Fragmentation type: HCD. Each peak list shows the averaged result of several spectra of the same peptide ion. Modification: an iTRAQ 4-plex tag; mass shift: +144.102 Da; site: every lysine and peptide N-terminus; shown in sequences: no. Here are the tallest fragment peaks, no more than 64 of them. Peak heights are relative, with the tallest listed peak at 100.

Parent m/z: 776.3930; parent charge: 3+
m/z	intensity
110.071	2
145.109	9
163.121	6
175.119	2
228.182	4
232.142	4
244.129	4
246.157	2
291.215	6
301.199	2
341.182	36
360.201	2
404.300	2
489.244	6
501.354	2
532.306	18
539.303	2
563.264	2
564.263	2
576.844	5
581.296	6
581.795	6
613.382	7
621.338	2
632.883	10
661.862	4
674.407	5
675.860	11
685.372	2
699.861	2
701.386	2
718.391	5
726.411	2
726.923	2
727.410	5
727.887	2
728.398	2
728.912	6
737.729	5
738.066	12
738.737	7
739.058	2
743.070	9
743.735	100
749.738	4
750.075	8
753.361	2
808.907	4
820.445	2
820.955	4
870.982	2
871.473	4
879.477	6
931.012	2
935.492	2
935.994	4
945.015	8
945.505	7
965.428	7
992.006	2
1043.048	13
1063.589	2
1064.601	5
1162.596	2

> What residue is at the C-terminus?
Glutamine, Q.

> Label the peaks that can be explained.
m/z 244.129: y2 +PQ
m/z 341.182: y3 +P
m/z 613.382: y4 +K
m/z 879.477: y6 +HE
m/z 632.883: y8^2 +LK
m/z 232.142: b1 +S
m/z 360.201: b2 +Q
m/z 489.244: b3 +E
m/z 753.361: b5 +TY
m/z 674.407: y9-H3PO4^2
m/z 820.445: y11-H3PO4^2
m/z 870.982: y12-H3PO4^2
m/z 935.492: y13-H3PO4^2
m/z 965.428: b7-H3PO4
m/z 675.860: b9-H3PO4^2
m/z 808.907: b11-H3PO4^2
m/z 945.015: b12-H3PO4^2
m/z 743.735: prec-H3PO4^3
m/z 539.303: internal KHE
m/z 110.071: Imm-H
m/z 145.109: intact tag
m/z 871.473: y12-H3PO4^2 M+1
m/z 945.505: b12-H3PO4^2 M+1

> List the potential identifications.
SQETYET(ph)LKHEKPPQ (confident)

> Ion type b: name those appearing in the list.
b1, b2, b3 and b5.

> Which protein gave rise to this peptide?
High affinity immunoglobulin epsilon receptor subunit gamma (Fcer1g, P20491), residues 72 to 86.

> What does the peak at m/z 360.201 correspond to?
You are looking at b2 at m/z 360.201, which corresponds to the first 2 residues (SQ), charge 1+.